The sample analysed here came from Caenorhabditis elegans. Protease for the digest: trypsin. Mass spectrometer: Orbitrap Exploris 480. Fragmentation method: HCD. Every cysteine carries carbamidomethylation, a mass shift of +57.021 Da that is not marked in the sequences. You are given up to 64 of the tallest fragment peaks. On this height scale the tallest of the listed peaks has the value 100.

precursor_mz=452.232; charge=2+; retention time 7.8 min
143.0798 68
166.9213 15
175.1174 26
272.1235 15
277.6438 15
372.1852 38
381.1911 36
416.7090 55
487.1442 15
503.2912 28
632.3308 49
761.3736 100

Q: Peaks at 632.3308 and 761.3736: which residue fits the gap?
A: Observed difference: 129.0428. Matching residue: glutamate (E). Residue mass: 129.0426.

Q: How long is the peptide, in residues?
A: 8 amino acid residues.

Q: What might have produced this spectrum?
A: AAEEEAKR [0.99]

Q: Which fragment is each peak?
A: 175.1174 y1+; 503.2912 y4+; 632.3308 y5+; 761.3736 y6+; 381.1911 y6++; 416.7090 y7++; 143.0798 b2+; 272.1235 b3+; 372.1852 y6-H2O++